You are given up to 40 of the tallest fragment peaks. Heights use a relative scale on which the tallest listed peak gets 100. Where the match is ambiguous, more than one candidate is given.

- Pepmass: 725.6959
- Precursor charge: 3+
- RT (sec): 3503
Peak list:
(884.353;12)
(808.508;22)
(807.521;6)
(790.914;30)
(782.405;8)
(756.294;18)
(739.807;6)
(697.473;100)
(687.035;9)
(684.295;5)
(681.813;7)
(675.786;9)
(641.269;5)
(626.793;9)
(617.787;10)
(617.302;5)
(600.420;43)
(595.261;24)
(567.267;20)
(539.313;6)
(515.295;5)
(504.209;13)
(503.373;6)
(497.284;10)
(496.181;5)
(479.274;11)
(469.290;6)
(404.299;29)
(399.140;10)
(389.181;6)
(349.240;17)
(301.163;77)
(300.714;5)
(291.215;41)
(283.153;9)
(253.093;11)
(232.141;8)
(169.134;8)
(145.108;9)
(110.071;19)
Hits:
#1 [iTRAQ4plex]-SS[Phospho]PVPYQDHDQPPVLK[iTRAQ4plex] (near certain)
Modified residues: an iTRAQ 4-plex tag on the N-terminus, phosphorylation on S2 and an iTRAQ 4-plex tag on K16 | Chemical formula: C89[13C]6H148N23[15N]2O31P | Mass error: +0.3 ppm | Bond coverage: 8 of 15 | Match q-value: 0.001 | From protein: Histone-lysine N-methyltransferase, H3 lysine-79 specific (DOT1L, Q8TEK3) | Position in protein: 1152-1167 | Residues whose order the peaks leave open: P3-V4, P5-D8, H9-Q11, P13-V14
Peak annotations: y(5) 697.473; b(2)-H3PO4 301.163; y(4) 600.420; y(1) 291.215; y(12)++ 790.914; y(2) 404.299; b(4) 595.261; y(6)-NH3 808.508; a(4) 567.267; imm H 110.071; PYQDHD internal 756.294; y(5)++ 349.240; PYQD internal 504.209; DH internal 253.093; b(2) 399.140; b(4)-H3PO4 497.284; whole tag 145.108; b(10)-H3PO4++ 626.793; y(12)-NH3++ 782.405; b(1) 232.141; b(11)++ 739.807; y(8)++ 539.313; PYQ internal 389.181; PYQDH internal 641.269; QDHD internal 496.181; y(4)++ 300.714

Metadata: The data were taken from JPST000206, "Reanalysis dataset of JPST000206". Sample from Homo sapiens. Quantitative phosphoproteomics comparing a metastatic clone of the colorectal cancer cell line HCT116 with its non-metastatic parent clone. IMAC phosphopeptide enrichment, iTRAQ labelling (metastatic 116/117, parent 114/115), SCX fractionation, reversed-phase LC-MS/MS on LTQ Orbitrap Velos with HCD or CID fragmentation. Sample conditions: strain: HCT116; material: cells; extract: IMAC phosphopeptide enrichment; itraq mix: metastatic clone (116, 117) and non-metastatic parent clone (114, 115). The proteins had been digested by trypsin. Mass spectrometer used: LTQ Orbitrap Velos.